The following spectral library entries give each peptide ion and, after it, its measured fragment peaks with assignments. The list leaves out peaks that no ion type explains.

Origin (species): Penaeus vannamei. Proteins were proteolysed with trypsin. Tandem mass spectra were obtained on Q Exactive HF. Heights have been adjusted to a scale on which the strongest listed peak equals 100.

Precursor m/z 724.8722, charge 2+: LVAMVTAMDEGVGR
102.055	25	immonium E
104.053	32	immonium M
112.087	16	immonium R-NH3
175.119	82	y1+
185.165	100	a2+
213.160	90	b2+
232.140	19	y2+
284.197	97	b3+
388.230	31	y4+
415.236	15	b4+
517.275	66	y5+
632.301	16	y6+
763.336	29	y7+
834.373	38	y8+
935.426	95	y9+
1034.500	49	y10+
1165.542	20	y11+
1236.569	43	y12+
Confidence in the match: 90%

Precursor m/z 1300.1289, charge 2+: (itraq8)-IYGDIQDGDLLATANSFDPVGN
133.061	4	y1+
136.076	5	immonium Y
157.097	4	int VG
169.133	51	int PV-CO
173.056	5	y2-NH3+
185.093	3	int DP-CO
190.082	10	y2+
197.128	46	int PV
213.087	8	int DP
242.149	3	int IQ
254.149	14	int PVG
289.150	8	y3+
305.209	12	intact tag
312.155	16	int DPV
332.123	4	int SFD-H2O
350.135	4	int SFD
368.191	5	y4-H2O+
369.174	22	y4-NH3+
386.203	100	y4+
390.298	7	a1+
416.141	4	int QDGD
418.294	52	b1+
501.232	15	y5+
553.363	4	a2+
581.358	18	b2+
638.375	6	b3+
718.306	5	y7-NH3+
753.405	41	b4+
838.493	3	a5+
866.493	18	b5+
994.550	13	b6+
1109.574	24	b7+
1166.594	3	b8+
1281.623	41	b9+
1394.702	21	b10+
1507.791	19	b11+
1578.827	10	b12+
1661.858	3	b13-H2O+
Confidence in the match: 90%